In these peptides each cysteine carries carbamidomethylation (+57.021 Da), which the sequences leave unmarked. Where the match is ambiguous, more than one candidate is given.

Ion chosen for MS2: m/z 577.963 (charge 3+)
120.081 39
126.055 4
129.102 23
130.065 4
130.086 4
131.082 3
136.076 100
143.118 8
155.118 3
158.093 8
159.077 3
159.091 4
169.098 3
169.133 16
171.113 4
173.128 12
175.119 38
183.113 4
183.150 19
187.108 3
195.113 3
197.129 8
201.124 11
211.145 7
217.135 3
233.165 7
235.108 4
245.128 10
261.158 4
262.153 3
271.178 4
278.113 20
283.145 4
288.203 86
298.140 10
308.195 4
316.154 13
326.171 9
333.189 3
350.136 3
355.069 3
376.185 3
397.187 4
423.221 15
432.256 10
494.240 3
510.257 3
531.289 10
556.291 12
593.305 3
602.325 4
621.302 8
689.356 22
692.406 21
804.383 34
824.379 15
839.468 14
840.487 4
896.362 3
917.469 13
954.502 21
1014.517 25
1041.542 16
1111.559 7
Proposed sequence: GGYFPVPPIDSAQDIR
How sure: near certain
Modified residues: none
Theoretical neutral mass: 1730.8628 Da
Share of listed intensity explained: 67%
Protein match: Glutamine synthetase (SAMN04488557_1075, A0A1I7N2D0)
Measured neutral mass: 1730.867 Da
Explained peaks: 120.081 is imm(F) | 131.082 is SA-CO internal | 136.076 is imm(Y) | 158.093 is y1-NH3+ | 159.077 is SA internal | 169.133 is PV-CO internal | 175.119 is y1+ | 183.150 is PI-CO internal | 195.113 is PP internal | 197.129 is PV internal | 211.145 is PI internal | 217.135 is FP-CO internal | 245.128 is FP internal | 271.178 is y2-NH3+ | 278.113 is b3+ | 288.203 is y2+ | 308.195 is PPI internal | 326.171 is PID internal | 423.221 is PPID internal | 510.257 is PPIDS internal | 531.289 is y4+ | 556.291 is y10++ | 593.305 is a6+ | 602.325 is y5+ | 621.302 is b6+ | 689.356 is y6+ | 804.383 is y7+ | 917.469 is y8+ | 1014.517 is y9+
Probable co-eluting peptide: LSDFLFVASR [z=2] - 201.124 is b2+ | 262.153 is y2+ | 333.189 is y3+ | 432.256 is y4+ | 692.406 is y6+ | 954.502 is y8+ | 1041.542 is y9+

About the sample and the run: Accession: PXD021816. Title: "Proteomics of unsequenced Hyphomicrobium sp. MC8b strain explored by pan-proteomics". Species sampled: Hyphomicrobium sp. MC8b. The sample: strain: MC8b; material: cells; medium: mineral minimal medium; time: exponential phase; genome: PRJEB40967. The peptides come from proteins digested with trypsin. What were the spectra measured on? Q Exactive HF.